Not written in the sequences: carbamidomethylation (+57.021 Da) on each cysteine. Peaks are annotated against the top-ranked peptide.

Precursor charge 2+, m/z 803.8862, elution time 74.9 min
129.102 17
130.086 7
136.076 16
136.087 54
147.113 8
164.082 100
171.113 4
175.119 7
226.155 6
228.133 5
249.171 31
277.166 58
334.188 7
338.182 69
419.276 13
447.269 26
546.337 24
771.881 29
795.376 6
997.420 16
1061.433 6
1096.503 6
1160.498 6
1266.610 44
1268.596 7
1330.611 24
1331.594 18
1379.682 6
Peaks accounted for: 175.119: y1 +R | 338.182: y2 +Y | 1061.433: y9 | 1160.498: y10 +V | 1330.611: y12 +GL | 164.082: b1 +(+26)-H | 277.166: b2 +I | 334.188: b3 +G | 447.269: b4 +L | 546.337: b5 +V | 1096.503: y10-CH4SO | 1266.610: y12-CH4SO | 136.087: a1 | 249.171: a2 | 419.276: a4 | 795.376: prec-NH3(2+) | 171.113: internal IG | 136.076: immonium Y
Putative peptide: (+26)-HIGLVYSGM(ox)GPDYR - leaning, 80%
Observed mass: 1605.758 Da

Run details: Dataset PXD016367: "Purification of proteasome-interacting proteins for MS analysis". The analysed material came from Homo sapiens. Proteolysis was carried out with trypsin. Instrument used: Q Exactive. Fragmentation used: HCD.